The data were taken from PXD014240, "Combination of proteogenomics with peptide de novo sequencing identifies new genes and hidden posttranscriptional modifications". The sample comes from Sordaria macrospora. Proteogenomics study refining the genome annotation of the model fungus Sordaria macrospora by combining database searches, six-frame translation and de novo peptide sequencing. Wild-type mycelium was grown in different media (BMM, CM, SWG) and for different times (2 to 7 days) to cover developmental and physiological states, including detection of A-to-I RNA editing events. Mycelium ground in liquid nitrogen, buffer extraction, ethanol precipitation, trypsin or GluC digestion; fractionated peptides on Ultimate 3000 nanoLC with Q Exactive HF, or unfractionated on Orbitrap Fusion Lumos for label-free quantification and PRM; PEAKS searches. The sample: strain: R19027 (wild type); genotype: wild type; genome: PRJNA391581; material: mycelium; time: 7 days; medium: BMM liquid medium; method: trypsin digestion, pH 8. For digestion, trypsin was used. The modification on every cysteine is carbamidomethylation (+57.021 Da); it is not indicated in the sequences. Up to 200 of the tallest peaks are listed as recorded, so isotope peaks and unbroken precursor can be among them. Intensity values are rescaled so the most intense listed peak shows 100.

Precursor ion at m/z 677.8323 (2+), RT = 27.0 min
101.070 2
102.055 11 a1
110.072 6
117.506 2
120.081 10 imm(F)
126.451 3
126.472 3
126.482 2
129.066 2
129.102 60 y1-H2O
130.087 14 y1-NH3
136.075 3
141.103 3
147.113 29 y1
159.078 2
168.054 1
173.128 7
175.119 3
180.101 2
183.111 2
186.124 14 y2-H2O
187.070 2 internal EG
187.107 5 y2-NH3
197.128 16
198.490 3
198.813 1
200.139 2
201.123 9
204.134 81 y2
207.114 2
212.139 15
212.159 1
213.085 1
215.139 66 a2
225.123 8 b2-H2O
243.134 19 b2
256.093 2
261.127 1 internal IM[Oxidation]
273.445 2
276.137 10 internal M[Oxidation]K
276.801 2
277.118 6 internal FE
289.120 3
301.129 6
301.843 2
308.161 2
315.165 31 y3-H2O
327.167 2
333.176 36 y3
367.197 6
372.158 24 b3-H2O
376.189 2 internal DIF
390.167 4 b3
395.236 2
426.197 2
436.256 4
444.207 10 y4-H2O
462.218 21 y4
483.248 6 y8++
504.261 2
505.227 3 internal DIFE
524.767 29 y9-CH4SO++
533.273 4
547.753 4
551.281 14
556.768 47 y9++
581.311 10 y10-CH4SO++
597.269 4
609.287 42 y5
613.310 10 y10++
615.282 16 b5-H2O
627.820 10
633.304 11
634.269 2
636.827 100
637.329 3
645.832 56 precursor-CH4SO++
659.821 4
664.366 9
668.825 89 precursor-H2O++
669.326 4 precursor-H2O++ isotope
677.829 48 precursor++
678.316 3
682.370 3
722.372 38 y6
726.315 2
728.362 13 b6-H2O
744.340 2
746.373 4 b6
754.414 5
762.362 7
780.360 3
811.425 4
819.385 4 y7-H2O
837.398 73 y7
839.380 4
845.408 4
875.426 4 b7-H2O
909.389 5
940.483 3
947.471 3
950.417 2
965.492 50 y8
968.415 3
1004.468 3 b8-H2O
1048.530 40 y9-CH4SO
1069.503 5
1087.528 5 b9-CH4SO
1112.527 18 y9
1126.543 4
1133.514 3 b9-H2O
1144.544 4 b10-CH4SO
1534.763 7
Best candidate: EIM[Oxidation]KDIFEEGK
Probability: 99%
Competing matches: none
Monoisotopic mass: 1353.6486 Da
Precursor error: +1.1 ppm
Explained intensity: 75%
Protein: 6-phosphogluconolactonase (SMACR_00174, A0A8S8ZIU3)
Protein's organism: Sordaria macrospora
Stretches of unproven order: none